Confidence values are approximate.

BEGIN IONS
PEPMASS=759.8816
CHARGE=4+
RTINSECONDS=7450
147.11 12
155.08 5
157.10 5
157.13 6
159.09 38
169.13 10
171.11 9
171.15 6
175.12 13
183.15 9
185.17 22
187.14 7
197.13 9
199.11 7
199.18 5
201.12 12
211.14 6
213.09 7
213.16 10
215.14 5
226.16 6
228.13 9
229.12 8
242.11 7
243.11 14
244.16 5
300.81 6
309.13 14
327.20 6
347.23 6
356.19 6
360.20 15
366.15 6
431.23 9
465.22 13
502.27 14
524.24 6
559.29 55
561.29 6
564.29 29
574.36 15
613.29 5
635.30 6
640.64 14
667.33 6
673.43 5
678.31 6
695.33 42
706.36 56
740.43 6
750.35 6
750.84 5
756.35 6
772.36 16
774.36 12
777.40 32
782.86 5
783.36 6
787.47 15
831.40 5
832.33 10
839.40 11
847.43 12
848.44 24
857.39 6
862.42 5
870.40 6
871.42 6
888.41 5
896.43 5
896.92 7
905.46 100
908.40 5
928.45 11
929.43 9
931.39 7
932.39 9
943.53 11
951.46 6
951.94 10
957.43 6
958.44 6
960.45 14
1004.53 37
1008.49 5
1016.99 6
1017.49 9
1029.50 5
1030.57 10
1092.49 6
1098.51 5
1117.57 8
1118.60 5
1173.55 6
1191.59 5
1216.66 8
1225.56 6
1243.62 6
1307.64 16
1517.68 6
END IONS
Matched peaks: y1+ (175.12); y3+ (360.20); y4+ (431.23); y5+ (502.27); y6+ (559.29); y7+ (706.36); y8+ (777.40); y9+ (848.44); y10+ (905.46); y11+ (1004.53); b2+ (309.13); b3+ (366.15); b4+ (465.22); b5+ (564.29); b6+ (695.33); b10+ (1092.49); b14++ (782.86); b15++ (839.40); b16++ (896.43); b17++ (960.45); b17+++ (640.64); b18++ (1016.99); y9-NH3+ (831.40); b6-NH3+ (678.31); b17-H2O++ (951.46); b17-NH3++ (951.94); b18-NH3++ (1008.49); a6+ (667.33); internal GV (157.10); internal LV-CO (185.17); internal TL-CO (187.14); internal TL-H2O (197.13); internal PD (213.09); internal LV (213.16); internal TL (215.14); internal LN (228.13); internal NQ (243.11); internal LNQ (356.19); b16++ isotope (896.92); b18++ isotope (1017.49)
Suggested sequence: NH(cam)GVVMPDANKENTLNQLVGAAFGAAGQR
Est. probability: 50%
Other candidates: (cam)-NHGVVMPDANKENTLNQLVGAAFGAAGQR [25%]
The doubt is over which residue is modified.
Neutral mass: 3035.497 Da

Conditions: Sample species: Rattus norvegicus. The sample: strain: Sprague-Dawley; material: liver; treatment: disulfiram; dose: 100 mg/kg body weight; medium: standard diet; time: 12 weeks. Proteolysis was carried out with trypsin. Spectra from Q Exactive, fragmentation method HCD.